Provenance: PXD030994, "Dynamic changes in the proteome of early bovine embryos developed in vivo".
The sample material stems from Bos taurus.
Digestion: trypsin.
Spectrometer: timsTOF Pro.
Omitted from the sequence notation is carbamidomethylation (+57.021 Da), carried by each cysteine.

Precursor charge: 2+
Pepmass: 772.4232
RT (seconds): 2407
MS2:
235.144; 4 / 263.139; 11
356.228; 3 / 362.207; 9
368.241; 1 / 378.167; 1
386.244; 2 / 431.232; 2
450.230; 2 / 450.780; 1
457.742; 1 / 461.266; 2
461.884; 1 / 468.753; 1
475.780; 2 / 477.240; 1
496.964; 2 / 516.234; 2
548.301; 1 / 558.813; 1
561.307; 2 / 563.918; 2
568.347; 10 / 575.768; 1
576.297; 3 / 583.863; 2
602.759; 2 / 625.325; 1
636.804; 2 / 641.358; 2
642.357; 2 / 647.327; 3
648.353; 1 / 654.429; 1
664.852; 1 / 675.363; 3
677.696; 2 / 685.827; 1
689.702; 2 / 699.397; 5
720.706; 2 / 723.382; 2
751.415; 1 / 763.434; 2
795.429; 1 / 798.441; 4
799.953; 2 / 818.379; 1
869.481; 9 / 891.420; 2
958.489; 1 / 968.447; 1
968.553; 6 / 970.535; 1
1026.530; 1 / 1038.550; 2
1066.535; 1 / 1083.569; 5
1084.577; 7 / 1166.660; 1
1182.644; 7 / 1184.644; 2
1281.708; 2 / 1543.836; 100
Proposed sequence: VYVVDVATEPRAPK [0.99]
Mods: none | Bonds covered: 7 of 13 | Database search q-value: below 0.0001 | From protein: Methanethiol oxidase (SELENBP1, Q2KJ32) | Location: 104-117 | Species: Bos taurus
Annotated peaks: precursor at 1543.84, b2 at 263.14, y5 at 568.35, y8 at 869.48, b3 at 362.21, y11 at 1182.64, y9 at 968.55, y10 at 1083.57, y7 at 798.44, a2 at 235.14, b6 at 675.36, b5 at 576.30, y12 2+ at 641.36, precursor-H2O 2+ at 763.43, y9-H2O 2+ at 475.78, y12 at 1281.71, b4 at 461.27, b9-H2O at 958.49, y10-NH3 at 1066.54, a5 at 548.30